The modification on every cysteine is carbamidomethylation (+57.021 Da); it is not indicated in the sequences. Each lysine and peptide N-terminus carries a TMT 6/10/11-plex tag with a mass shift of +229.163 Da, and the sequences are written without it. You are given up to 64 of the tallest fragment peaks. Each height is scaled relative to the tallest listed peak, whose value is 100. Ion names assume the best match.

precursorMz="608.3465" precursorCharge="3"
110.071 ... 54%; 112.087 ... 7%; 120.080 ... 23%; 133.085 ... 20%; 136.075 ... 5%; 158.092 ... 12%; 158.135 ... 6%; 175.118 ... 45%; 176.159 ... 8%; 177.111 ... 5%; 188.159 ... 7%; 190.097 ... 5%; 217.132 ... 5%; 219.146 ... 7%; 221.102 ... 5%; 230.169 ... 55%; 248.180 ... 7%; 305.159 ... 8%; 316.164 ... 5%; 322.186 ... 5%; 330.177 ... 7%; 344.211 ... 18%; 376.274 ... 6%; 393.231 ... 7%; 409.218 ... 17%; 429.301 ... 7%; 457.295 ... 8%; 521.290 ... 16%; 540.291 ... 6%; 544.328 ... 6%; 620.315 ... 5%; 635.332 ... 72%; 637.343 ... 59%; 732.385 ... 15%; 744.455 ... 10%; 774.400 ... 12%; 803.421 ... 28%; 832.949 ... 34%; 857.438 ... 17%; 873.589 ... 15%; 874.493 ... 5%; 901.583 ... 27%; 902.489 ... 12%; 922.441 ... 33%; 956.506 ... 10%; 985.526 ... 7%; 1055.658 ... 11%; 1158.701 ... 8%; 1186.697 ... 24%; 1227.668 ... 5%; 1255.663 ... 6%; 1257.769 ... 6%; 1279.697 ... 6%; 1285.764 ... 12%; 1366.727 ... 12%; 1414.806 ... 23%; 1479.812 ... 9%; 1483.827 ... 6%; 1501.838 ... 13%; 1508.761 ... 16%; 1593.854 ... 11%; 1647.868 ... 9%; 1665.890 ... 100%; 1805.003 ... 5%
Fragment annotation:
175.118 y1 +R
322.186 y2 +F
409.218 y3 +S
922.441 y8
1279.697 y9 +K
1366.727 y10 +S
1479.812 y11 +I
344.211 b1 +N
457.295 b2 +I
544.328 b3 +S
901.583 b4 +K
1055.658 b6 +PG
1186.697 b7 +M
1285.764 b8 +V
1414.806 b9 +E
1501.838 b10 +S
158.092 y1-NH3
305.159 y2-NH3
1483.827 b10-H2O
429.301 a2
873.589 a4
1158.701 a7
1257.769 a8
112.087 R-NH3 immonium
120.080 F immonium
230.169 tag ion
Plausible peptides:
  NISKPGMVESFR [99%]
Formula: C75[13C]8H137N19[15N]2O22S; Mass error: -0.0 ppm; Protein: ATP synthase subunit d, mitochondrial (NEMVEDRAFT_v1g191692, A7SNG9); Location: 60-71; Taxon: Nematostella vectensis; Measured neutral mass: 1822.018 Da

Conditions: The sample originates from Nematostella vectensis. Sample details: material: decellularized mesoglea (extracellular matrix). Proteins were proteolysed with trypsin. Mass spectrometer: Q Exactive.